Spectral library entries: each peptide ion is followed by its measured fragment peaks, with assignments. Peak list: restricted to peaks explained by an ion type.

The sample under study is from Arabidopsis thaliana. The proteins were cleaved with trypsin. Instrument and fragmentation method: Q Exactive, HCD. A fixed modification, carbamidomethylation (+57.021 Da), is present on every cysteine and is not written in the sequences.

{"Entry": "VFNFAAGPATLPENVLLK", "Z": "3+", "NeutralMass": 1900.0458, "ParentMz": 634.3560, "peaks": {"147.113": [75, "y1"], "187.145": [38, "y3++"], "219.149": [186, "a2"], "226.119": [51, "AGP internal"], "247.144": [81, "b2"], "252.134": [96, "PAT-H2O internal"], "270.145": [46, "PAT internal"], "333.156": [76, "NFA internal"], "341.143": [214, "PEN internal"], "347.169": [100, "FAAG internal"], "361.187": [100, "b3"], "373.281": [60, "y3"], "406.748": [182, "y7++"], "440.210": [214, "PENV internal"], "553.294": [211, "PENVL internal"], "579.287": [46, "b5"], "586.391": [97, "y5"], "650.329": [71, "b6"], "666.380": [119, "PENVLL internal"], "690.326": [121, "b7-NH3"], "707.349": [124, "b7"], "715.428": [52, "y6"], "812.486": [999, "y7"], "1026.615": [93, "y9"]}}
Chance of being right: 99%